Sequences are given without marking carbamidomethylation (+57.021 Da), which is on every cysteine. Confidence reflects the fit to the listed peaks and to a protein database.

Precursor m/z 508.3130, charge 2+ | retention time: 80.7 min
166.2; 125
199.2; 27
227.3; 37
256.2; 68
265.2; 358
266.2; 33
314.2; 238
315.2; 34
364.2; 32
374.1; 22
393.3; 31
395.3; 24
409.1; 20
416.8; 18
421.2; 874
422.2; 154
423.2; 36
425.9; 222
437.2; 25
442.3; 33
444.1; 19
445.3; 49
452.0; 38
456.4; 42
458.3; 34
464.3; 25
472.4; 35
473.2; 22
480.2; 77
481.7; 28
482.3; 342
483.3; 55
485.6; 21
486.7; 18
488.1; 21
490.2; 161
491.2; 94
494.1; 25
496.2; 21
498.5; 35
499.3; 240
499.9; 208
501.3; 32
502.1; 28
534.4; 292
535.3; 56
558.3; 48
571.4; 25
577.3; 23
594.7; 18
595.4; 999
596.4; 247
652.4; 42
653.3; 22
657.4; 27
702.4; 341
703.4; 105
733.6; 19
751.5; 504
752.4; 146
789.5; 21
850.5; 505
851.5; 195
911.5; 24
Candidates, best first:
* LLSPALGVVF, probability 0.99
Formula: C50H82N10O12
Monoisotopic mass: 1014.6114 Da
Mass error: +0.1 ppm
Share of listed intensity explained: 78%
Observed mass: 1014.611 Da
Peptide ends: one end was not made by the enzyme
Residues the ladder does not order: P4-A5
Annotation: y1+ (166.2), a2+ (199.2), b2+ (227.3), y2+ (265.2), b3+ (314.2), y3+ (364.2), b4-H2O+ (393.3), y4+ (421.2), y4+ isotope (422.2), b5-H2O+ (464.3), b5+ (482.3), b5+ isotope (483.3), prec-H2O++ (499.3), y5+ (534.4), y5+ isotope (535.3), b6-H2O+ (577.3), b6+ (595.4), b6+ isotope (596.4), b7+ (652.4), b7+ isotope (653.3), y7+ (702.4), y7+ isotope (703.4), b8-H2O+ (733.6), b8+ (751.5), b8+ isotope (752.4), y8+ (789.5), b9+ (850.5), b9+ isotope (851.5)

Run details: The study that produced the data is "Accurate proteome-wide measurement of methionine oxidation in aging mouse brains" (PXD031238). The sample originates from Mus musculus. Sample conditions: strain: C57BL/6; material: brain cortex. Enzyme: trypsin. Mass spectrometer Orbitrap Fusion Lumos, fragmentation CID. Fragment tolerance: 0.5 m/z.